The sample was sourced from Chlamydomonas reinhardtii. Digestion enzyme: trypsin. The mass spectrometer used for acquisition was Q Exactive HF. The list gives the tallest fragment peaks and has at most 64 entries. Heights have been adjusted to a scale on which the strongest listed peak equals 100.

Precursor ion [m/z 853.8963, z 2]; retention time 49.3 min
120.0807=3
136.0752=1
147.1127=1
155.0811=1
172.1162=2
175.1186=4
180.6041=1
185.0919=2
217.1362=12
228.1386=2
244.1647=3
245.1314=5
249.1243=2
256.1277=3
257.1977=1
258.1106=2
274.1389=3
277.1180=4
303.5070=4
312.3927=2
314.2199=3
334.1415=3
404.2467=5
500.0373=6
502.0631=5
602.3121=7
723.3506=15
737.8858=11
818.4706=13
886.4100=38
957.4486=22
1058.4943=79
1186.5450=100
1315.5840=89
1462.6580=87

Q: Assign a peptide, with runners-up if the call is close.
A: MIFEGATAYC[+57.0215]TLSSR 99%

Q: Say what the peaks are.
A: 175.1186 is y1 | 723.3506 is y6 | 886.4100 is y7 | 957.4486 is y8 | 1058.4943 is y9 | 1186.5450 is y11 | 1315.5840 is y12 | 1462.6580 is y13 | 245.1314 is b2 | 217.1362 is a2 | 249.1243 is int. FE-28 | 277.1180 is int. FE | 334.1415 is int. FEG | 120.0807 is Imm-F | 136.0752 is Imm-Y

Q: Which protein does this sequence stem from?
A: Elongation factor 3 (CHLRE_04g222700v5, A8ISZ1), residues 703 to 717.